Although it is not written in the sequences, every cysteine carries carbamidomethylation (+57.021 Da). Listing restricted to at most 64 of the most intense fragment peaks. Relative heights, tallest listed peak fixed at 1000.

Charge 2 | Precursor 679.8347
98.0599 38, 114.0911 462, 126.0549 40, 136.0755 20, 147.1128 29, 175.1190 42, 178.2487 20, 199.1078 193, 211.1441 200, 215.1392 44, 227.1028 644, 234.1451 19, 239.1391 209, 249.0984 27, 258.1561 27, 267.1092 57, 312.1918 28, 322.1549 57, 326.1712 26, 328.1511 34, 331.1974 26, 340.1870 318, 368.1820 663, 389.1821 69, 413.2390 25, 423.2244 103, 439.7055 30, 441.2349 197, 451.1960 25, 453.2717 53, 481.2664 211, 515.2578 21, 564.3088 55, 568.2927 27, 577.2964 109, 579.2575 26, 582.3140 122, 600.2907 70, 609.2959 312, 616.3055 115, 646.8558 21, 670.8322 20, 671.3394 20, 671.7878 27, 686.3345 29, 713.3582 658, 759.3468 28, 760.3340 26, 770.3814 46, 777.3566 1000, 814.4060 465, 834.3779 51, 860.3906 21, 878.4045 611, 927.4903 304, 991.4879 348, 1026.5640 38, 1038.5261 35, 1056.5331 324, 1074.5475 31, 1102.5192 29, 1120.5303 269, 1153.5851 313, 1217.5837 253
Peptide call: (ac)-VPEITPTQEM(ox)R (90%)
Modified residues: acetylation on the N-terminus and oxidation on M10 | Formula: C57H95N15O21S | Monoisotopic mass: 1357.6548 Da | Mass error: +0.1 ppm | Bonds covered: 9 of 10 | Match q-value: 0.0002 | Precursor neutral mass: 1357.655 Da
Peak labels: 114.0911 is a1, 175.1190 is y1, 199.1078 is internal TP, 211.1441 is a2, 215.1392 is internal IT, 227.1028 is internal PE, 239.1391 is b2, 258.1561 is y2-64, 312.1918 is internal ITP, 322.1549 is y2, 340.1870 is a3, 368.1820 is b3, 389.1821 is y6^2, 413.2390 is internal ITPT, 439.7055 is y7^2, 441.2349 is internal PEIT, 451.1960 is y3, 453.2717 is a4, 481.2664 is b4, 515.2578 is y4-64, 564.3088 is b5-18, 577.2964 is y10-64^2, 579.2575 is y4, 582.3140 is b5, 600.2907 is y10-18^2, 609.2959 is y10^2, 616.3055 is y5-64, 670.8322 is prec-18^2, 671.3394 is prec-18^2 isotope, 713.3582 is y6-64, 759.3468 is y6-18, 760.3340 is y6-17, 777.3566 is y6, 814.4060 is y7-64, 860.3906 is y7-18, 878.4045 is y7, 927.4903 is y8-64, 991.4879 is y8, 1056.5331 is y9-64, 1102.5192 is y9-18, 1120.5303 is y9, 1153.5851 is y10-64, 1217.5837 is y10

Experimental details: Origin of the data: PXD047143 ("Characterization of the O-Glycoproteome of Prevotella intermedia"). The sample was sourced from Prevotella intermedia ATCC 25611 = DSM 20706. Recorded for this sample: strain: ATCC 25611. The sample was digested using trypsin. What were the spectra measured on? Orbitrap Fusion Lumos.